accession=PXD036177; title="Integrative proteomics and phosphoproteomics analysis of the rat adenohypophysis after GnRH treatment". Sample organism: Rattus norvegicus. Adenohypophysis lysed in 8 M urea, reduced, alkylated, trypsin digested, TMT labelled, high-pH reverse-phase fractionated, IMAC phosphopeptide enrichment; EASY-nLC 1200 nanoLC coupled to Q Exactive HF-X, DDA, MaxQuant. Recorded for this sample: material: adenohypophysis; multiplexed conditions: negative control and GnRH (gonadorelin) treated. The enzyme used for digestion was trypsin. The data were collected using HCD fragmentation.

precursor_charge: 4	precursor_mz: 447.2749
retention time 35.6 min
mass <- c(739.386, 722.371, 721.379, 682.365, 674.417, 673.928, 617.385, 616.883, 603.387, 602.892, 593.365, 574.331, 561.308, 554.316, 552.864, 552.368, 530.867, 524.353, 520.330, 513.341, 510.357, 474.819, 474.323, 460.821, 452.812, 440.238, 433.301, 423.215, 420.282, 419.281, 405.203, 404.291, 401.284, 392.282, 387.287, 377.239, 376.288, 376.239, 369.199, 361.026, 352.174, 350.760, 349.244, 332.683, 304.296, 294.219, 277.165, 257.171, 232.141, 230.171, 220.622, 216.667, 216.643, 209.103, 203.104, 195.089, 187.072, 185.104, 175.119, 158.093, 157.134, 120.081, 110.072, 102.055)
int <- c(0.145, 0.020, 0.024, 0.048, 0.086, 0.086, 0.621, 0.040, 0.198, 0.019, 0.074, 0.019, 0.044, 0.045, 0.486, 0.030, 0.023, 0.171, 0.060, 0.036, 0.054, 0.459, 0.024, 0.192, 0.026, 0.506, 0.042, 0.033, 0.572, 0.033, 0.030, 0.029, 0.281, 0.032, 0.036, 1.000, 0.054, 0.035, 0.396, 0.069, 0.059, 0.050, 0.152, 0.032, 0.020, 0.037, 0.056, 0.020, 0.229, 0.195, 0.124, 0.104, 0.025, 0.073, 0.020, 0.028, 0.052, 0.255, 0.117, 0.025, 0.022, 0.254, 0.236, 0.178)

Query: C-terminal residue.
Arginine, i.e. R.

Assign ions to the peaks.
175.12 (y1 +R), 232.14 (y2 +G), 369.20 (y3 +H), 185.10 (y3 2+), 440.24 (y4 +A), 220.62 (y4 2+), 277.17 (y5 2+ +L), 682.37 (y6 +E), 739.39 (y7 +G), 294.22 (b1 2+ +(tmt)-K(tmt)), 350.76 (b2 2+ +L), 401.28 (b3 2+ +T), 474.82 (b4 2+ +F), 524.35 (b5 2+ +V), 552.86 (b6 2+ +G), 617.39 (b7 2+ +E), 673.93 (b8 2+ +L), 158.09 (y1-NH3), 352.17 (y3-NH3), 423.22 (y4-NH3), 332.68 (y6-H2O 2+), 721.38 (y7-H2O), 392.28 (b3-H2O 2+), 187.07 (internal GE), 195.09 (internal HG), 209.10 (internal AH), 102.06 (imm. E), 110.07 (imm. H), 120.08 (imm. F), 230.17 (intact tag)

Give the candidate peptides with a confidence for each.
(tmt)-K(tmt)LTFVGELAHGR
Probability: 99%

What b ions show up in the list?
b1, b2, b3, b4, b5, b6, b7 and b8.

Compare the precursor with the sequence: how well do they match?
Calculated m/z: 447.2739; error: +2.1 ppm.

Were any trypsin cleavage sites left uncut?
Cleavage was missed after K1, for a total of 1.